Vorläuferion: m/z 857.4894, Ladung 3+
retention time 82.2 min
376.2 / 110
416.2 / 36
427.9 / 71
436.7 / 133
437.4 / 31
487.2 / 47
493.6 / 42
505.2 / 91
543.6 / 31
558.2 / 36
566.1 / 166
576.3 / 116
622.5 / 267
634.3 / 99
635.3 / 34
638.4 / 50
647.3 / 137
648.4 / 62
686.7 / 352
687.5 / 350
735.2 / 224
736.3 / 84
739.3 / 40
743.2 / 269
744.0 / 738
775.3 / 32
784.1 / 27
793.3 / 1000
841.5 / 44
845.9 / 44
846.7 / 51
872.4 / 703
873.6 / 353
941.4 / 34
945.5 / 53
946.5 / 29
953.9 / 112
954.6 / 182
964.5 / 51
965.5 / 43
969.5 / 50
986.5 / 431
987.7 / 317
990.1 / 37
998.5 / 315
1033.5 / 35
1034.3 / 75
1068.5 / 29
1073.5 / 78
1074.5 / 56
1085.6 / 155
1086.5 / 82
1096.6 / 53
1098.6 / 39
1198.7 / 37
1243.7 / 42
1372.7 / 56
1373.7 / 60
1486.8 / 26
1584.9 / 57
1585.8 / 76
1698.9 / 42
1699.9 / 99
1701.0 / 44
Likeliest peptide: (tmt)-SVAFTPLQGLEIVNPQAAEK(tmt) (almost certain)
Monoisotopic mass: 2569.4521 Da | Error: -2.2 ppm | Matched intensity: 69% | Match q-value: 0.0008 | Source protein: U4/U6 small nuclear ribonucleoprotein Prp31 (PRPF31, Q8WWY3) | Position in protein: 451-470 | Protein's organism: Homo sapiens | Measured neutral mass: 2569.446 Da | Stretches of unproven order: S1-V2, A3-F4, P6-L7
Assignments: 376.2: y1; 416.2: b2; 436.7: y6^2; 493.6: y7^2; 505.2: y2; 558.2: y3-H2O; 566.1: b9^2; 576.3: y3; 622.5: b10^2; 634.3: b4; 635.3: b4 isotope; 647.3: y4; 648.4: y4 isotope; 686.7: b11^2; 735.2: b5; 736.3: b5 isotope; 743.2: b12^2; 775.3: y5; 793.3: b13^2; 872.4: y6; 873.6: y6 isotope; 945.5: b7; 946.5: b7 isotope; 953.9: b16-H2O^2 or b16-NH3^2; 986.5: y7; 998.5: b17^2; 1073.5: b8; 1074.5: b8 isotope; 1085.6: y8; 1086.5: y8 isotope; 1198.7: y9; 1243.7: b10; 1372.7: b11; 1373.7: b11 isotope; 1584.9: b13; 1698.9: b14

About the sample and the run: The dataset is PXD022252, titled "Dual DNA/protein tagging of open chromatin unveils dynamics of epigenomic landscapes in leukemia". Taxon: Homo sapiens. Sample conditions: material: nuclear lysate; extract: streptavidin enrichment of biotin-tagged chromatin proteins. Digest: trypsin. These are CID spectra acquired on LTQ Orbitrap. Fragments were measured at unit resolution, so match them within 0.5 m/z.